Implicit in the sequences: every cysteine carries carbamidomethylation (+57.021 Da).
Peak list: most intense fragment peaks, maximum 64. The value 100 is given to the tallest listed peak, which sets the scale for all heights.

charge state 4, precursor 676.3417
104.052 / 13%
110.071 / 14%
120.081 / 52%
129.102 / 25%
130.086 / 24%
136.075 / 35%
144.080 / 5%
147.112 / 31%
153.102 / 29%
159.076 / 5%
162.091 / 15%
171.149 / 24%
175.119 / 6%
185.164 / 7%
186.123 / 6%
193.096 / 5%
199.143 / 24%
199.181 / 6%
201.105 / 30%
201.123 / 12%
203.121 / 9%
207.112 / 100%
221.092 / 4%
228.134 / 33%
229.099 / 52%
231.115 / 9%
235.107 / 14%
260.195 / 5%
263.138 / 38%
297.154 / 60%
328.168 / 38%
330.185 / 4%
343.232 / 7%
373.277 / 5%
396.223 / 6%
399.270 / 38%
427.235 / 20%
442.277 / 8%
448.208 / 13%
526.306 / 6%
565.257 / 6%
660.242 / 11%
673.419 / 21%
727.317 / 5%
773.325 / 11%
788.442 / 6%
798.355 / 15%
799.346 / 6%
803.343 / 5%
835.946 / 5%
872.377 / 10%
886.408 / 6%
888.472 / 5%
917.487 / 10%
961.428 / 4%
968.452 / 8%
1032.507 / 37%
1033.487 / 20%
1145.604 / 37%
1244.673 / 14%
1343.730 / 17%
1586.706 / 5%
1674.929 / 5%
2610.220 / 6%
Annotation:
y1 147.112
y2 260.195
y3 373.277
y6 673.419
y7 788.442
y8 917.487
y9 1032.507
y10 1145.604
y11 1244.673
y12 1343.730
y15++ 835.946
b2 235.107
b8 803.343
b10 961.428
b12++ 565.257
y1-H2O 129.102
y1-NH3 130.086
b9-H2O 872.377
b11-CH4SO 968.452
a2 207.112
internal PMV 328.168
internal MVV 330.185
internal PMVV 427.235
internal PMVVV 526.306
imm(M) 104.052
imm(H) 110.071
imm(F) 120.081
Best hit: SFM[+15.9949]GAHGVSAAPMVVVLDEDGKDLLK
Match confidence: firm, 99%
Modifications: oxidation on M3 | Calculated monoisotopic mass: 2701.3455 Da | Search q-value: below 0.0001 | Source protein: Thioredoxin-like fold domain-containing protein (HMPREF9195_00896, A0AA87TFA6) | Protein positions: 40-65 | Precursor neutral mass: 2701.338 Da | Stretches of unproven order: S1-F2, M3-V8, S9-A10, M13-V14, G21-D23

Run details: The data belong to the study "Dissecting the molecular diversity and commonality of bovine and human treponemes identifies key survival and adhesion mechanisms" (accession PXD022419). Sample details: material: cell pellet. The protease here was trypsin. What were the spectra measured on? Q Exactive.